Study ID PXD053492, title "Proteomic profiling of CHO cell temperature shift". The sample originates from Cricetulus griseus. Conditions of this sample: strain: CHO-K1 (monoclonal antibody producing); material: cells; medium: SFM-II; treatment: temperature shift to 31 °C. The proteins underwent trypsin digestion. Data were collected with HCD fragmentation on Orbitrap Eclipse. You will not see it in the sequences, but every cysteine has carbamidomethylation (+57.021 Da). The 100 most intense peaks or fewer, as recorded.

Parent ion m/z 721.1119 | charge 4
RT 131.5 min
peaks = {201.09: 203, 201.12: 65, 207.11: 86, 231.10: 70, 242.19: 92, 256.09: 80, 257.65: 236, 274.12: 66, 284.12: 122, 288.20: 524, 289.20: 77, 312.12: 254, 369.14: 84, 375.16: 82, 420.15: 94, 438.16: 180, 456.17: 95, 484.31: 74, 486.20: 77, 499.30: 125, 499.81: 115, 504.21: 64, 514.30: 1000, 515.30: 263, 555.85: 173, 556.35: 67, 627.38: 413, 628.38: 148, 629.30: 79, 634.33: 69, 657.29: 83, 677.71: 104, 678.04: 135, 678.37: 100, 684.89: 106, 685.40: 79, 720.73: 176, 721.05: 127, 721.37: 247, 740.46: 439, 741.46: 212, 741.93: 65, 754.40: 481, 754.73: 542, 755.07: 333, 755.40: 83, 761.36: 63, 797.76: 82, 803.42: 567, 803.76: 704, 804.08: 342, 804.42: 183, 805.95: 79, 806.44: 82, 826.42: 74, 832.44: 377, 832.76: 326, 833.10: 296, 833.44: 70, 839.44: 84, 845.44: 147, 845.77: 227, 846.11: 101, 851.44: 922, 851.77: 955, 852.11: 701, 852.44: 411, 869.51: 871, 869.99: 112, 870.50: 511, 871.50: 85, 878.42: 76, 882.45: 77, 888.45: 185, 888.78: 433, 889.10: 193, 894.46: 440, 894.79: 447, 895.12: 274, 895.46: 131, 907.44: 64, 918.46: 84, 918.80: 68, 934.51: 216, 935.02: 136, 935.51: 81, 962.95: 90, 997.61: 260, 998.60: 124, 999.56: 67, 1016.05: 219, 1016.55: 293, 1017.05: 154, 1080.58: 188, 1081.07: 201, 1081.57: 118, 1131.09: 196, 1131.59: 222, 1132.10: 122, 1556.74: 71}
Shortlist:
1. EAEGSFTEYEKEIEELKELLPEIR, very high
Theoretical neutral mass: 2880.4281 Da
Precursor mass error: -3.3 ppm
Explained intensity: 74%
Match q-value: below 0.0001
Protein's organism: Cricetulus griseus
Neutral mass: 2880.418 Da
Annotation: [(514.30, "y4"), (851.77, "y21³⁺ iso1"), (851.44, "y21³⁺"), (869.51, "y7"), (803.76, "y19³⁺ iso1"), (852.11, "y21³⁺ iso2"), (803.42, "y19³⁺"), (754.73, "y18³⁺ iso1"), (288.20, "y2"), (870.50, "y7 iso1"), (754.40, "y18³⁺"), (894.79, "y22³⁺ iso1"), (894.46, "y22³⁺"), (740.46, "y6"), (627.38, "y5"), (852.44, "y21³⁺ iso3"), (832.44, "y20³⁺"), (755.07, "y18³⁺ iso2"), (1016.55, "y16²⁺ iso1"), (895.12, "y22³⁺ iso2"), (515.30, "y4 iso1"), (997.61, "y8"), (312.12, "b3-H2O"), (257.65, "y4²⁺"), (1131.59, "y18²⁺ iso1"), (1016.05, "y16²⁺"), (934.51, "y15²⁺"), (741.46, "y6 iso1"), (201.09, "b2"), (1081.07, "y17²⁺ iso1"), (1131.09, "y18²⁺"), (1080.58, "y17²⁺"), (555.85, "y9²⁺"), (1017.05, "y16²⁺ iso2"), (628.38, "y5 iso1"), (935.02, "y15²⁺ iso1"), (895.46, "y22³⁺ iso3"), (499.30, "y8²⁺"), (1132.10, "y18²⁺ iso2"), (1081.57, "y17²⁺ iso2"), (499.81, "y8²⁺ iso1"), (869.99, "y14²⁺"), (684.89, "y11²⁺"), (677.71, "y16³⁺"), (456.17, "b5-H2O"), (242.19, "int LK"), (871.50, "y7 iso2"), (369.14, "b4-H2O"), (755.40, "y18³⁺ iso3"), (806.44, "y13²⁺ iso1"), (805.95, "y13²⁺"), (289.20, "y2 iso1"), (484.31, "int LKEL"), (231.10, "int TE"), (556.35, "y9²⁺ iso1")]